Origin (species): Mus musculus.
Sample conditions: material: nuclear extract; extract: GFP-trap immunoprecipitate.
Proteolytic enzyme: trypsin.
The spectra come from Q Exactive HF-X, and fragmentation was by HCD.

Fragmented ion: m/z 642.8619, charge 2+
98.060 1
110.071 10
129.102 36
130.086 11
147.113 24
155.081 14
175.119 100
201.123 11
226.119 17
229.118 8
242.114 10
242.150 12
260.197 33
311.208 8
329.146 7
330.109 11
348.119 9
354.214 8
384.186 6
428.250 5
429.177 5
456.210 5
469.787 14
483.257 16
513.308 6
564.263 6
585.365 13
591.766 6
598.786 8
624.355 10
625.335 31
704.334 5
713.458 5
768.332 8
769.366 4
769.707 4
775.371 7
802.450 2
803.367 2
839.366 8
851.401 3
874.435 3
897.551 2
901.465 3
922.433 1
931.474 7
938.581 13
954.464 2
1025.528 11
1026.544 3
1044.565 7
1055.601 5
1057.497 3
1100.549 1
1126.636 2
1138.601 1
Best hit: ASTSPQKPLDLK (99%)
PTMs: none; Formula: C56H97N15O19; Calculated mass: 1283.7085 Da; Mass error: +0.6 ppm; Intensity explained: 34%; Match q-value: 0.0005
Ion assignments: 147.113 y1 | 260.197 y2 | 585.365 y5 | 713.458 y6 | 938.581 y8 | 469.787 y8++ | 513.308 y9++ | 1126.636 y10 | 1025.528 b10 | 1138.601 b11 | 129.102 y1-H2O | 130.086 y1-NH3 | 242.114 b3-H2O | 329.146 b4-H2O | 354.214 int PQK